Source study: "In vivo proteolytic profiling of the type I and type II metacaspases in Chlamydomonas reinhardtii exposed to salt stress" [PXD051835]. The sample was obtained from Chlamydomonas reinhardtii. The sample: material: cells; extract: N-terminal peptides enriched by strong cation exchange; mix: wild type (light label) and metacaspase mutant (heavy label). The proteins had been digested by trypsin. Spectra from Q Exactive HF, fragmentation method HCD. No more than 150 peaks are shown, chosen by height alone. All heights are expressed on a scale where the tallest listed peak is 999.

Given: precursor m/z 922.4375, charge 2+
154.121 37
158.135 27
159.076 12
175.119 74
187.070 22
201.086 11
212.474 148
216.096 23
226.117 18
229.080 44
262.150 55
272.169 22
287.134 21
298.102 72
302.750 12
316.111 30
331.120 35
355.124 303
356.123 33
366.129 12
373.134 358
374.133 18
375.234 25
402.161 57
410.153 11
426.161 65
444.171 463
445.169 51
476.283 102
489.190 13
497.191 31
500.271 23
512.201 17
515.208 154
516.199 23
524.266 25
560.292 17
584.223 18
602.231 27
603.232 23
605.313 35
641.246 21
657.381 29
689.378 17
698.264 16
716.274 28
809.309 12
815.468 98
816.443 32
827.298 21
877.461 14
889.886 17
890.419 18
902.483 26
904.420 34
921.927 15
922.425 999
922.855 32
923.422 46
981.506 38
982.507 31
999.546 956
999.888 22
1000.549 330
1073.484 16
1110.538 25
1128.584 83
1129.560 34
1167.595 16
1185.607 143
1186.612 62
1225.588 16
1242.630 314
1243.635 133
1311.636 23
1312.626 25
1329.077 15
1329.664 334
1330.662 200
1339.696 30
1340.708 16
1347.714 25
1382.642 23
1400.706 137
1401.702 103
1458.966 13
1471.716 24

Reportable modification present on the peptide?
Yes. Modification entry: acetylation on the N-terminus.

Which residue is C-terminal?
R = arginine.

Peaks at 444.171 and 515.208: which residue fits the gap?
Measured gap 71.037 versus residue mass 71.037: a match to alanine (A).

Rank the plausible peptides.
[Acetyl]-ADSGAASGGEPSPLETLSR (confidence 99%)

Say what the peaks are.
[(999.546, "y9"), (444.171, "b5"), (373.134, "b4"), (1329.664, "y13"), (1000.549, "y9 M+1"), (1242.630, "y12"), (355.124, "b4-H2O"), (1330.662, "y13 M+1"), (515.208, "b6"), (1185.607, "y11"), (1400.706, "y14"), (1243.635, "y12 M+1"), (1401.702, "y14 M+1"), (476.283, "y4"), (815.468, "y7"), (1128.584, "y10"), (175.119, "y1"), (298.102, "b3-H2O"), (426.161, "b5-H2O"), (1186.612, "y11 M+1"), (262.150, "y2"), (229.080, "b2"), (605.313, "y5"), (497.191, "b6-H2O"), (316.111, "b3"), (716.274, "b9"), (602.231, "b7"), (902.483, "y8"), (1312.626, "y13-NH3"), (524.266, "internal PSPLE"), (375.234, "y3"), (1471.716, "y15"), (500.271, "y9++"), (216.096, "internal SGA"), (1311.636, "y13-H2O"), (187.070, "internal GE"), (287.134, "internal SGAA"), (827.298, "b10-H2O"), (641.246, "b8-H2O"), (584.223, "b7-H2O"), (1225.588, "y12-NH3"), (1167.595, "y11-H2O"), (698.264, "b9-H2O"), (159.076, "internal AS"), (201.086, "a2")]

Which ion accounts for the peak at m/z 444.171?
m/z 444.171 is labelled b5, which refers to the first 5 residues (ADSGA), charge 1+.

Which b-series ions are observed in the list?
b2, b3, b4, b5, b6, b7 and b9.

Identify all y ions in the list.
y1, y2, y3, y4, y5, y7, y8, y9, y10, y11, y12, y13, y14 and y15.

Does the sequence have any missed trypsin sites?
There are none.